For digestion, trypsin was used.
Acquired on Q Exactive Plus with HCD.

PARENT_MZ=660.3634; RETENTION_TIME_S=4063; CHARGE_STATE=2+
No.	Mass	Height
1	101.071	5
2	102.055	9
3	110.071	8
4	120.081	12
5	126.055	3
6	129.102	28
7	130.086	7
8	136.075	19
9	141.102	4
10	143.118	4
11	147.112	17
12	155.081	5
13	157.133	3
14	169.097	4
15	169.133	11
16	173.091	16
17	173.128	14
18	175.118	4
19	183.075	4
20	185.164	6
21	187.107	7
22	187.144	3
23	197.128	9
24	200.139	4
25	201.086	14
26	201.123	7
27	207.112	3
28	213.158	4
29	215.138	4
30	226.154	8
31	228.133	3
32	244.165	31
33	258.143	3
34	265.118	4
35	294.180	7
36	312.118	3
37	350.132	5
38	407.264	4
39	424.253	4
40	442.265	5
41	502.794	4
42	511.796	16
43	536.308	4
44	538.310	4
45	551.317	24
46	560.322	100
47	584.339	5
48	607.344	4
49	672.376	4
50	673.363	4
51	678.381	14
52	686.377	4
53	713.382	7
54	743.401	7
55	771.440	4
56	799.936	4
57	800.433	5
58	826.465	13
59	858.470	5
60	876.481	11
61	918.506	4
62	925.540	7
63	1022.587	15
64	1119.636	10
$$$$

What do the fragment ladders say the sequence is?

Converting the precursor at m/z 660.3634 (2+) to neutral mass gives 1318.712 Da.

The y ladder begins at 19.018 (water plus a proton) and is read from the C-terminus:
y1 147.112: +128.094 = K
y2 244.165: +97.053 = P
y4 442.265: +198.100 = tentatively P + T, order unknown
y6 584.339: +142.074 = maybe A + A
y7 713.382: +129.043 = maybe E
y8 826.465: +113.083 = L/I
y9 925.540: +99.075 = V
y10 1022.587: +97.047 = P
y11 1119.636: +97.049 = P
The whole peptide (MH+) lies 200.08 above the last y ion, matching tentatively A + E, order unknown

b ions, from the N-terminus, starting at a proton (1.007):
b2 201.086: +200.079 = tentatively A + E, order unknown
b ion 607.344: +406.258 = a gap (residues unknown)

Result: <gap 200.079>PPVL<gap 129.043><gap 142.074><gap 198.100>PK, incomplete where a mass is shown. I and L are not distinguished.

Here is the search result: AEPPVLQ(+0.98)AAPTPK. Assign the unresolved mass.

200.079: AE, 200.080 by calculation
129.043: Q(+0.98), 129.043 by calculation
142.074: AA, 142.074 by calculation
198.100: PT, 198.100 by calculation
The peptide's calculated mass is 1318.713 Da.

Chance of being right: 99%
Fragment matches:
ion	m/z
immonium E	102.055
y1-H2O	129.102
y1-NH3	130.086
int. AP-CO	141.102
y1	147.112
int. AP	169.097
int. PV-CO	169.133
a2	173.091
b2-H2O	183.075
int. VL-CO	185.164
int. PV	197.128
b2	201.086
int. VL	213.158
y2-H2O	226.154
y2	244.165
int. PPV	294.180
int. PPVL	407.264
y4-H2O	424.253
y4	442.265
y10-H2O(2+)	502.794
y10(2+)	511.796
int. PPVLQ(+0.98)	536.308
y11-H2O(2+)	551.317
y11(2+)	560.322
y6	584.339
b6	607.344
y7	713.382
y8	826.465
y9	925.540
y10	1022.587
y11	1119.636